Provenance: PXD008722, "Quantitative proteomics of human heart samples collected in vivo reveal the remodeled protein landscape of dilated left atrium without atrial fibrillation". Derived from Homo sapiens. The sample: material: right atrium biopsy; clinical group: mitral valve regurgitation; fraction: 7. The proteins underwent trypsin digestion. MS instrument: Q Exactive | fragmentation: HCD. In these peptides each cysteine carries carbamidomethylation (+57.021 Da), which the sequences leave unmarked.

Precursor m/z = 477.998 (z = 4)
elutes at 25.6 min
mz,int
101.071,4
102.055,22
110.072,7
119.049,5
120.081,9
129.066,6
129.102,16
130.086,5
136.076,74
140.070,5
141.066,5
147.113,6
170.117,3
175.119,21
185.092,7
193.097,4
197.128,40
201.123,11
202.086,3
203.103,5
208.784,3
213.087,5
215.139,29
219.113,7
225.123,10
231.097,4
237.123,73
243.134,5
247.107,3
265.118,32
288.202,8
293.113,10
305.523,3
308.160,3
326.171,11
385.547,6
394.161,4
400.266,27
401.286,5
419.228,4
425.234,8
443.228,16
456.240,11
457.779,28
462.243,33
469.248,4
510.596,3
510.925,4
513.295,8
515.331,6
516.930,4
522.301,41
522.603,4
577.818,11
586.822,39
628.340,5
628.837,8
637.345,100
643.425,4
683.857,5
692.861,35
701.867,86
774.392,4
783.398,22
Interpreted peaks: a1 = 102.055; imm. Y = 136.076; y1 = 175.119; int. Q[Deamidated]T-CO = 203.103; int. Q[Deamidated]T-H2O = 213.087; a2 = 215.139; b2-H2O = 225.123; int. Q[Deamidated]T = 231.097; int. TY-CO = 237.123; b2 = 243.134; int. TY-H2O = 247.107; int. TY = 265.118; y2 = 288.202; int. YQ[Deamidated] = 293.113; y7 3+ = 305.523; b3-H2O = 326.171; int. TYQ[Deamidated] = 394.161; y6 2+ = 400.266; y3 = 401.286; y10 3+ = 425.234; y7 2+ = 457.779; y8-H2O 2+ = 513.295; y4 = 515.331; y8 2+ = 522.301; y12 3+ = 522.603; y9-H2O 2+ = 577.818; y9 2+ = 586.822; y10-H2O 2+ = 628.340; y10-NH3 2+ = 628.837; y10 2+ = 637.345; y5 = 643.425; y11-H2O 2+ = 692.861; y11 2+ = 701.867; y12-H2O 2+ = 774.392; y12 2+ = 783.398
Best candidate: ELTYQ[Deamidated]TEEDRKNILR [toss-up]; alternatively ELTYQ[Deamidated]TEEDRKNLLR [toss-up]
Precursor neutral mass: 1907.963 Da